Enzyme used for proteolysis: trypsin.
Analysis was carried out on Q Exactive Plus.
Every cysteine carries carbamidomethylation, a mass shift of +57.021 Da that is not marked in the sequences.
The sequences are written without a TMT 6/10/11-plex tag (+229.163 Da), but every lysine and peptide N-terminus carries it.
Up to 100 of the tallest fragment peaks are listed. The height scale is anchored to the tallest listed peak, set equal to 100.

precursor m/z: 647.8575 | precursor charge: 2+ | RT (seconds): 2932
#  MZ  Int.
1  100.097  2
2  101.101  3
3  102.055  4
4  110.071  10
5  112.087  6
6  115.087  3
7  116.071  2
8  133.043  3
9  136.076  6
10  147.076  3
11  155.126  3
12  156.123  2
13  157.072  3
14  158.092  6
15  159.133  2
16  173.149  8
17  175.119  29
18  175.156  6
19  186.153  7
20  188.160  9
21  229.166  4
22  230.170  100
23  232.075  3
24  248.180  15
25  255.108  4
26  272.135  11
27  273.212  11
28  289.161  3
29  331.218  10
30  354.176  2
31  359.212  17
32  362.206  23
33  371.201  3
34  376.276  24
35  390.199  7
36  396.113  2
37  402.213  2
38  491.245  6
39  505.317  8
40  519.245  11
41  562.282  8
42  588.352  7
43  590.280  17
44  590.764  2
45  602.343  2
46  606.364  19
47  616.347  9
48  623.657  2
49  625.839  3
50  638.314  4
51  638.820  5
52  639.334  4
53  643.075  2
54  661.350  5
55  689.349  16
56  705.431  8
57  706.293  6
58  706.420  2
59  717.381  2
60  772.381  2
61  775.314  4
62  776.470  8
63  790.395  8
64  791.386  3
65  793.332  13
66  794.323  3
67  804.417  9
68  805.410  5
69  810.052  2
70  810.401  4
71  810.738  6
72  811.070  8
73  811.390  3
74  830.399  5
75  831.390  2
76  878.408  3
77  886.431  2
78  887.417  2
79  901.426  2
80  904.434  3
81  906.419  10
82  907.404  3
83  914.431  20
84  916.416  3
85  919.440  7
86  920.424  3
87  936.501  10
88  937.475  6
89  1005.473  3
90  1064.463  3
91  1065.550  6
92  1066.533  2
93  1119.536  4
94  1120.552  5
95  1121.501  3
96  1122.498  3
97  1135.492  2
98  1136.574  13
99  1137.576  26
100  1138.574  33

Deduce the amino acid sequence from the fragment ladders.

With a charge of 2+, the precursor at m/z 647.8575 amounts to 1293.700 Da as a neutral molecule.

Reading from the C-terminal end, the y series starts at water plus a proton (19.018):
y1 376.276: +357.258 = K(+229.16)
y2 505.317: +129.041 = E
y3 606.364: +101.047 = T
y4 705.431: +99.067 = V
y5 776.470: +71.039 = A
y6 936.501: +160.031 = C(+57.02)
Spacing between the final y ion and MH+: 358.21 = E with the terminal +229.16

b series read N-terminus first; origin at a proton (1.007):
b1 359.212: +358.205 = E with the terminal +229.16
b2 519.245: +160.033 = C(+57.02)
b3 590.280: +71.035 = A
b4 689.349: +99.069 = V
b5 790.395: +101.046 = T
b6 919.440: +129.045 = E
Interval from the last b ion to the full peptide (MH+ less H2O): 357.26 = K(+229.16)

We match the spectrum to ECAVTEK, calculated mass 1293.700 Da.

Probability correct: 0.99
Marked peaks: [(102.055, "imm E"), (133.043, "imm C(cam)"), (230.170, "intact tag"), (331.218, "a1"), (359.212, "b1"), (376.276, "y1"), (491.245, "a2"), (505.317, "y2"), (519.245, "b2"), (562.282, "a3"), (588.352, "y3-H2O"), (590.280, "b3"), (606.364, "y3"), (661.350, "a4"), (689.349, "b4"), (705.431, "y4"), (772.381, "b5-H2O"), (776.470, "y5"), (790.395, "b5"), (901.426, "b6-H2O"), (919.440, "b6"), (936.501, "y6")]